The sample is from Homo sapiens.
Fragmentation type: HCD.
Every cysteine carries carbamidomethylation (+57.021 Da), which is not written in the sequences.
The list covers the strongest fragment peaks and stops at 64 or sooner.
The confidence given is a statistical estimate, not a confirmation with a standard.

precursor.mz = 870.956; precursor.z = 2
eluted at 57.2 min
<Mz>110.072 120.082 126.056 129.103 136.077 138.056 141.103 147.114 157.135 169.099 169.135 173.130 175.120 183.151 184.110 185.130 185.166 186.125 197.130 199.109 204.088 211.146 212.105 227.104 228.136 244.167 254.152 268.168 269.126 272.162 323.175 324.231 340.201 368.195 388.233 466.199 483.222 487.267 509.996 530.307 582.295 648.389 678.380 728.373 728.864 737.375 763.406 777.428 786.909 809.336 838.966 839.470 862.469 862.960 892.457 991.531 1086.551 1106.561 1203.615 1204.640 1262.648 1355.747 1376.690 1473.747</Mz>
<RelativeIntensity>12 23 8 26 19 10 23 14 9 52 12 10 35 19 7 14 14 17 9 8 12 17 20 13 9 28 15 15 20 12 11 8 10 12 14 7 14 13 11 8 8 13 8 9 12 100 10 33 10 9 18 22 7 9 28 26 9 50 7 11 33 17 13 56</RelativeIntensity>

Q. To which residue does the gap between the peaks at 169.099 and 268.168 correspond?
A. Peak-to-peak difference 99.069; matches valine (V), residue mass 99.068.

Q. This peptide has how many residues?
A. A total of 16 residues.

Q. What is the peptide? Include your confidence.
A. APVPNGVDVDEFINVR [firm, 99%]

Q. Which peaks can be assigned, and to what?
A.
imm F: 120.082
a(2): 141.103
b(2): 169.099
int PV-CO: 169.135
y(1): 175.120
int PN-CO: 184.110
int PV: 197.130
int PN: 212.105
int IN: 228.136
b(3): 268.168
int PNG: 269.126
int VPNG: 368.195
y(3): 388.233
int PNGVD: 483.222
y(8)-H2O++: 487.267
int PNGVDV: 582.295
y(5): 648.389
y(13)-H2O++: 728.373
y(13)-NH3++: 728.864
y(13)++: 737.375
y(6): 777.428
y(14)++: 786.909
y(7): 892.457
y(8): 991.531
y(9): 1106.561
y(11): 1262.648
y(12): 1376.690
y(13): 1473.747

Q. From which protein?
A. Cadherin-8 (CDH8, P55286), residues 713 to 728.

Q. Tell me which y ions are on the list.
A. y1, y3, y5, y6, y7, y8, y9, y11, y12, y13 and y14.

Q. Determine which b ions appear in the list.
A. b2 and b3.